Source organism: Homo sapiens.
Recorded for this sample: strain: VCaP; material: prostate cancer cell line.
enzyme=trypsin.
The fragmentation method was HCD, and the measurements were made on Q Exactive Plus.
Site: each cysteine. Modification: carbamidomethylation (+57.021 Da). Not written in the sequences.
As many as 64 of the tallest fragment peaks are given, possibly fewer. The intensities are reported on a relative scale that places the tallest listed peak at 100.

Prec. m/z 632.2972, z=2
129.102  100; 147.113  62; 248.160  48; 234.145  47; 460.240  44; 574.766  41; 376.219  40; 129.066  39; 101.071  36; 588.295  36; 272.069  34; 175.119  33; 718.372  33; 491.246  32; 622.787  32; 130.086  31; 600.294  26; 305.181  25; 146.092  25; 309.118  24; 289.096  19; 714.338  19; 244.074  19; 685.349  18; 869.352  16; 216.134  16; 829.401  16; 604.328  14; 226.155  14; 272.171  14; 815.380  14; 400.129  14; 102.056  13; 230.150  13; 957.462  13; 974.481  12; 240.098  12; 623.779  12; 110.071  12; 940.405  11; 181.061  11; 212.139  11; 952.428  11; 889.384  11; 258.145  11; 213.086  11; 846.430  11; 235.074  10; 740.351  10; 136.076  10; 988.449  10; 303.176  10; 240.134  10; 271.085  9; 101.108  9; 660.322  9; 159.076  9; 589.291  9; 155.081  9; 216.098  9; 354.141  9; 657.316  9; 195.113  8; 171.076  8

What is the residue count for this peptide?
11 residues.

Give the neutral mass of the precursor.
Neutral mass: 1262.580 Da; formula: (m/z − 1.00728) × 2.

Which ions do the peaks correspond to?
  147.11 y1
  248.16 y2
  460.24 y4
  589.29 y5
  660.32 y6
  889.38 y8
  988.45 y9
  129.10 y1-H2O
  130.09 y1-NH3
  230.15 y2-H2O
  212.14 b2-CH4SO
  101.11 a1
  600.29 precursor-CH4SO++
  623.78 precursor-NH3++
  102.06 imm. E

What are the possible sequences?
KM(ox)VNDAEPDTK [good, 95%]
Further peaks fit a co-eluting peptide: QCQQNLDAASK (2+, m/z 631.79): y2 234.15, b2 289.10, y3 305.18, y4 376.22, y5 491.25, y6 604.33, y7 718.37, y8 846.43